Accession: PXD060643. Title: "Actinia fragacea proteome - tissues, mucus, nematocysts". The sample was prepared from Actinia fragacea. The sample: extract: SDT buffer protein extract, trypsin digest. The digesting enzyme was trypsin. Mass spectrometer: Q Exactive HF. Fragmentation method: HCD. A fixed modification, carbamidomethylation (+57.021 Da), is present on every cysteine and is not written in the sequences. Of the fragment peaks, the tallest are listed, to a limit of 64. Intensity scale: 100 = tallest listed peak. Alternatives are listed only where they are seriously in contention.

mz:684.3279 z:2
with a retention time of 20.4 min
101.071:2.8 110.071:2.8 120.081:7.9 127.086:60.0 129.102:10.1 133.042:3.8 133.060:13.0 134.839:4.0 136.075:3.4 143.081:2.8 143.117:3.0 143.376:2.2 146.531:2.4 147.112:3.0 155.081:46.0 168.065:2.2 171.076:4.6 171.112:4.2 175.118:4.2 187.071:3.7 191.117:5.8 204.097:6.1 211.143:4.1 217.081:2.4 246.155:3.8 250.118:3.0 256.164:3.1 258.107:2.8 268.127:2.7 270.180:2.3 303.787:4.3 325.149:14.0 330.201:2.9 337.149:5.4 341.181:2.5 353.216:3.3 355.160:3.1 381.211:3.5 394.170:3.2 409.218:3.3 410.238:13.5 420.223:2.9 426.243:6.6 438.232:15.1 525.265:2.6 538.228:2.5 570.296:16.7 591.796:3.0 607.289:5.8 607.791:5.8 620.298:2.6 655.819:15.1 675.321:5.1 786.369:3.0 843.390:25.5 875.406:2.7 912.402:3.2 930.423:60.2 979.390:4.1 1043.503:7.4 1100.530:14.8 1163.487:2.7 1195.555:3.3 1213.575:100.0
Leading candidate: GPP(ox)GISGTDGSPGPR (prob. 90%)
Chemical formula: C56H90N18O22; Calculated mass: 1366.6477 Da; Precursor error: -4.7 ppm; Cleavages seen: 10 of 14; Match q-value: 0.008; Source protein: Collagen alpha chain-like (LOC116301179, A0A6P8IHH8); Observed mass: 1366.641 Da
Interpreted peaks: 127.086 a2+ | 143.081 int P(ox)G-CO | 143.117 int GI-CO | 155.081 b2+ | 171.076 int P(ox)G | 171.112 int GI | 175.118 y1+ | 217.081 int TD | 250.118 b3-H2O+ | 268.127 b3+ | 325.149 b4+ | 381.211 int PP(ox)GI | 409.218 y4-NH3+ | 410.238 a5+ | 420.223 b5-H2O+ | 426.243 y4+ | 438.232 b5+ | 525.265 b6+ | 570.296 y6+ | 607.289 y13++ | 607.791 y13++ isotope | 655.819 y14++ | 675.321 parent-H2O++ | 786.369 y8+ | 843.390 y9+ | 930.423 y10+ | 1043.503 y11+ | 1100.530 y12+ | 1195.555 y13-H2O+ | 1213.575 y13+